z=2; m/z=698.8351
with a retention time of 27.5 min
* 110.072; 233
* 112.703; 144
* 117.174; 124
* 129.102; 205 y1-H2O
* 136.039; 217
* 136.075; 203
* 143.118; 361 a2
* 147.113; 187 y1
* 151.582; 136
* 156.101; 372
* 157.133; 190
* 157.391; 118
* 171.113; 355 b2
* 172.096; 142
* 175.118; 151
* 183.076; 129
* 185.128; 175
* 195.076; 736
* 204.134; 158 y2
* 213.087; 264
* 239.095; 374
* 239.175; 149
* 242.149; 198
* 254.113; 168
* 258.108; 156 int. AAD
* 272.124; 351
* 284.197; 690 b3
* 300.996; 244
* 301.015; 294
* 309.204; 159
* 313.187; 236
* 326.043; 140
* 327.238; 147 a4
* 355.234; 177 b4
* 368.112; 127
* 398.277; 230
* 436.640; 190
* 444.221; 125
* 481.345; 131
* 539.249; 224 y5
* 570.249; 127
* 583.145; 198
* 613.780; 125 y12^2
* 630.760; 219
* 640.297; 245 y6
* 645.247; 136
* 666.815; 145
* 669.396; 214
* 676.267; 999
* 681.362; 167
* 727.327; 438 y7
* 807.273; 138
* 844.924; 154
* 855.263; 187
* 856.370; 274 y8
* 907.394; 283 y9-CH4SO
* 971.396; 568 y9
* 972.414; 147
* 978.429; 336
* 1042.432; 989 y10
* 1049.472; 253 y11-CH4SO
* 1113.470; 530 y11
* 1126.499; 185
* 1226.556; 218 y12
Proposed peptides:
* GILAADESTSTM[Oxidation]GK, probability 0.99
Molecular formula: C56H97N15O24S | Measured neutral mass: 1395.656 Da | Order not fixed by the main ion series: G1-I2, S10-M12

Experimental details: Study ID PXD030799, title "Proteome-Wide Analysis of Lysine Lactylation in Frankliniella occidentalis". Species of origin: Frankliniella sp. BIOUG14947-G11. Recorded for this sample: material: whole insect; extract: anti-lactyllysine immunoaffinity enrichment. Proteins were proteolysed with trypsin. Fragment spectra were generated by HCD and measured on Q Exactive HF.